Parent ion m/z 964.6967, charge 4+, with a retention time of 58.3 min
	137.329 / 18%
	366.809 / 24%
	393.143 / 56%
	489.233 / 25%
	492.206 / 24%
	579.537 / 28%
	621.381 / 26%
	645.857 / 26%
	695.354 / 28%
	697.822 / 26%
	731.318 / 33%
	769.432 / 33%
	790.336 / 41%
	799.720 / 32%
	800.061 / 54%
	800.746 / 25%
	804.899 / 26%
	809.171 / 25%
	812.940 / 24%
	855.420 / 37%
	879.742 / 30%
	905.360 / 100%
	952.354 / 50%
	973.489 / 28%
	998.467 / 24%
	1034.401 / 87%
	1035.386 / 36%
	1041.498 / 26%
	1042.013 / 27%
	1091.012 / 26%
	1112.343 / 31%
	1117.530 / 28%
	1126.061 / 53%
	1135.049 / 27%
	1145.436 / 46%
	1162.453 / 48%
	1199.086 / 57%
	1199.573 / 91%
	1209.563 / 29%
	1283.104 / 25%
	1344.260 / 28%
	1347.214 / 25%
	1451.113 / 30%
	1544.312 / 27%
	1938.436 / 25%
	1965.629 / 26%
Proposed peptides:
* DYNVQIKFPDREENPVHSVEPSIQEN[Deamidated]GDEAGEGR (90%)
Molecular formula: C163H247N47O62
Theoretical neutral mass: 3854.7620 Da
Mass error: -1.1 ppm
Intensity explained: 40%
Bonds covered: 9 of 33
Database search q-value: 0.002
Taxon: Mus musculus
Observed mass: 3854.758 Da
Order not shown by the fragments: D1-N3, Q5-H17, S18-E20, P21-I23, G27-E29, A30-R34
Labelled peaks:
ion	m/z
y5	489.233
y8	790.336
y9	905.360
y10	1034.401
y11	1162.453
b3	393.143
b4	492.206
b17++	1041.498
b20++	1199.086
b20+++	799.720
y11-NH3	1145.436
b19-NH3++	1126.061
b20+++ M+1	800.061

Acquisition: Material from Mus musculus was analysed. Sample conditions: strain: CD-1 IGS. Proteins were digested with trypsin. The data come from Orbitrap Fusion.